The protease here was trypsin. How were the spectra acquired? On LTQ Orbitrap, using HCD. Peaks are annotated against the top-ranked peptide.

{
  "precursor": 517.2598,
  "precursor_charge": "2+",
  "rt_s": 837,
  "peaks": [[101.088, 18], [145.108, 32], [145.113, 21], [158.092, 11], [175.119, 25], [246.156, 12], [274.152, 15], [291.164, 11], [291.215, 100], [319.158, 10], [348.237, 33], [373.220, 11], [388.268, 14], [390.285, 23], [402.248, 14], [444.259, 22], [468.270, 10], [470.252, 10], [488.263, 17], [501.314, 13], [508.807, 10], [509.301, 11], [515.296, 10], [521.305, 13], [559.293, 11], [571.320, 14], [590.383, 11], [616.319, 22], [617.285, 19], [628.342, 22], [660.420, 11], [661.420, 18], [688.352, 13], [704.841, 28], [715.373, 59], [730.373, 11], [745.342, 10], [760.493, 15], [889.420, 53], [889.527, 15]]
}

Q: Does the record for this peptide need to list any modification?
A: Affirmative: an iTRAQ 4-plex tag on the N-terminus and propionamide on C1.

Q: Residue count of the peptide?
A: 8 residues.

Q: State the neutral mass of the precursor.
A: It is 1032.505 Da, since (m/z − 1.00728) × 2 gives that value.

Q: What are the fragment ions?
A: y1-NH3 = 158.09 | y1 = 175.12 | a1 = 291.16 | b1 = 319.16 | y5 = 571.32 | b5 = 617.29 | y6 = 628.34 | y7 = 715.37 | b6 = 730.37

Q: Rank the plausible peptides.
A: [iTRAQ4plex]-C[Propionamide]SGPGLER, fairly high

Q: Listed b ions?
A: b1, b5 and b6.

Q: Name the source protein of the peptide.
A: Filamin-A (FLNA, P21333), residues 1165 to 1172.

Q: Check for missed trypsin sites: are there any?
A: Zero.

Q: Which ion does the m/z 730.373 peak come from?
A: m/z 730.373 represents b6, namely the first 6 residues (CSGPGL), charge 1+.